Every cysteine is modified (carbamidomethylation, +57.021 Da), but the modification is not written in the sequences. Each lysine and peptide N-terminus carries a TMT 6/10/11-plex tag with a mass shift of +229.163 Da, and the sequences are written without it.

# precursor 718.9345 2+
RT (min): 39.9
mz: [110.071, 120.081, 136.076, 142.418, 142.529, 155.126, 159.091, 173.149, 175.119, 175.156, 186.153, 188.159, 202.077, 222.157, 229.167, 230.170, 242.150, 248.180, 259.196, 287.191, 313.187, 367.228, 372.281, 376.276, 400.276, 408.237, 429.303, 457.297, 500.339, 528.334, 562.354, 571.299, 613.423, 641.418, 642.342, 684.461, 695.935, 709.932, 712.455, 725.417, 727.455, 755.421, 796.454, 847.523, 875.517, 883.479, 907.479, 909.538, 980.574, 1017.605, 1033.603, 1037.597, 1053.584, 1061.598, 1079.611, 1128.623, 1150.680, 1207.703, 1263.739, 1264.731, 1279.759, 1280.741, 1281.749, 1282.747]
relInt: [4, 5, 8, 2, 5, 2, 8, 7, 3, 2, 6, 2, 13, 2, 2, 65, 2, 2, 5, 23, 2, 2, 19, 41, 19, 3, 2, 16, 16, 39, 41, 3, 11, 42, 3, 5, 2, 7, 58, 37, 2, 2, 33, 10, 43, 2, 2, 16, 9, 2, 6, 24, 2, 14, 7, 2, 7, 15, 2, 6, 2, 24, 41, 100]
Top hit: GLGAIAYWK
ID confidence: about even
Other contenders: GLGALAYWK, about even
Fragment matches (top candidate): [(230.170, "cleaved tag"), (712.455, "b6"), (875.517, "b7"), (641.418, "b5"), (376.276, "y1"), (562.354, "y2"), (528.334, "b4"), (725.417, "y3"), (796.454, "y4"), (1037.597, "y7"), (287.191, "b1"), (372.281, "a2"), (400.276, "b2"), (457.297, "b3"), (909.538, "y5"), (500.339, "a4"), (1061.598, "b8"), (613.423, "a5"), (847.523, "a7"), (980.574, "y6"), (136.076, "imm Y"), (159.091, "imm W"), (1150.680, "y8"), (709.932, "prec-H2O++"), (1033.603, "a8"), (259.196, "a1"), (684.461, "a6"), (313.187, "int(GAIA)"), (429.303, "a3"), (242.150, "int(LGA)")]

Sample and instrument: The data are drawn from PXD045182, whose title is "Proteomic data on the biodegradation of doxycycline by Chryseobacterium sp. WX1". Sample organism: Chryseobacterium sp. P567. For digestion, trypsin was used. Recorded with HCD fragmentation (instrument: Orbitrap Exploris 480).